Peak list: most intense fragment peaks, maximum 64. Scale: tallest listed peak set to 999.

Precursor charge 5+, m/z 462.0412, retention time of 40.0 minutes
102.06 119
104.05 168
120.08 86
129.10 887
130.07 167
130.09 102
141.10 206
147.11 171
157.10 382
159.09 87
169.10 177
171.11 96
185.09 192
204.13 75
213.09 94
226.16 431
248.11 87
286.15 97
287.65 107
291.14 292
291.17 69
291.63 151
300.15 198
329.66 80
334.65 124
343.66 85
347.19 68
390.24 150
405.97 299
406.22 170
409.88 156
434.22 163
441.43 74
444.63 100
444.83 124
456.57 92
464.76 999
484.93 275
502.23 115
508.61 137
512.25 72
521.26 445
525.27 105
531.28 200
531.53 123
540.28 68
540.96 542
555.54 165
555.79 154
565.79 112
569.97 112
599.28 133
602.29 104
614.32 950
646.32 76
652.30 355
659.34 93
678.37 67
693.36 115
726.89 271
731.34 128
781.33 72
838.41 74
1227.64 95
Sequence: SPDGNKSPAPKPSDLRPGDVSGK - near certain
Modifications: none; Molecular formula: C97H160N30O35; Share of listed intensity explained: 67%; Backbone bonds with an ion: 15 of 22
Peak labels: y9²⁺ = 464.76 | y12²⁺ = 614.32 | y1-H2O = 129.10 | y16³⁺ = 540.96 | internal PK = 226.16 | a2 = 157.10 | b6-H2O²⁺ = 291.14 | y14³⁺ = 484.93 | y14²⁺ = 726.89 | internal PA-CO = 141.10 | b11-H2O²⁺ = 531.28 | b2 = 185.09 | internal PA = 169.10 | y1 = 147.11 | y12³⁺ = 409.88 | b6-NH3²⁺ = 291.63 | y4 = 390.24 | y15³⁺ = 508.61 | b6 = 599.28 | b7-H2O²⁺ = 334.65 | y22⁵⁺ M+1 = 444.83 | y17³⁺ = 569.97 | y11²⁺ = 565.79 | internal PKPSD = 525.27 | y1-NH3 = 130.09 | y22⁵⁺ = 444.63 | y12 = 1227.64 | internal PD = 213.09 | y7 = 659.34 | b7²⁺ = 343.66 | y2 = 204.13 | internal PDGNK = 512.25 | y3 = 291.17 | b11²⁺ = 540.28 | y13²⁺ = 678.37

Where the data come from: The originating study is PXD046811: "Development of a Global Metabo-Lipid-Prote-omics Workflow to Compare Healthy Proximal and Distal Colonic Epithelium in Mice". Species of origin: Mus musculus. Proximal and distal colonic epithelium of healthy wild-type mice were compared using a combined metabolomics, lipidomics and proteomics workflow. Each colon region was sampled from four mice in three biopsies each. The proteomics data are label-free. Experimental condition: genotype: wild type; health: healthy. Cleaved with trypsin. Mass spectrometer: Q Exactive HF-X. Fragmentation method: HCD.